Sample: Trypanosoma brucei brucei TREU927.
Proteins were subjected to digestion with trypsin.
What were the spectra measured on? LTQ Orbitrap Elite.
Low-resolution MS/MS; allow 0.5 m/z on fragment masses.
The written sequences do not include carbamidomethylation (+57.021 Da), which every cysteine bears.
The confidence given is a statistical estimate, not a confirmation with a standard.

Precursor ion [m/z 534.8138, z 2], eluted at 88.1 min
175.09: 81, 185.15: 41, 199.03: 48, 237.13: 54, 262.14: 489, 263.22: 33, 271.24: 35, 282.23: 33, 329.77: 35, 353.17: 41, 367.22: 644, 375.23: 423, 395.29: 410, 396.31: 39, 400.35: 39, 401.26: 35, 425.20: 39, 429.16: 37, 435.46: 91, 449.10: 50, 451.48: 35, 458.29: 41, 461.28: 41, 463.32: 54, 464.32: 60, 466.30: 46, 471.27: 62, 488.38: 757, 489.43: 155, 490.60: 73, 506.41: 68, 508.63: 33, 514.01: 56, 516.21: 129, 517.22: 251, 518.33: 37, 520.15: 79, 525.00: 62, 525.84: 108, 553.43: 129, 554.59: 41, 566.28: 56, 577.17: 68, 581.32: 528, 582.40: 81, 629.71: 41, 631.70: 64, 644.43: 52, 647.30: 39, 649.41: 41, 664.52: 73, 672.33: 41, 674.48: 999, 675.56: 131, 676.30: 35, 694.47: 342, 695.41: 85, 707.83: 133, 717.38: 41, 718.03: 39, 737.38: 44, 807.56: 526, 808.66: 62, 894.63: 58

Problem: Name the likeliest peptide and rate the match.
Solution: (-17.03)-QGLIWLLSR (0.99)

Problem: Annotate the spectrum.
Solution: 175.09 is y1; 262.14 is y2; 282.23 is b3; 375.23 is y3; 395.29 is b4; 396.31 is b4 13C; 488.38 is y4; 489.43 is y4 13C; 525.84 is precursor-H2O++; 553.43 is a5; 581.32 is b5; 582.40 is b5 13C; 674.48 is y5; 675.56 is y5 13C; 694.47 is b6; 695.41 is b6 13C; 807.56 is b7; 808.66 is b7 13C; 894.63 is b8

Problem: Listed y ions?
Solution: y1, y2, y3, y4 and y5.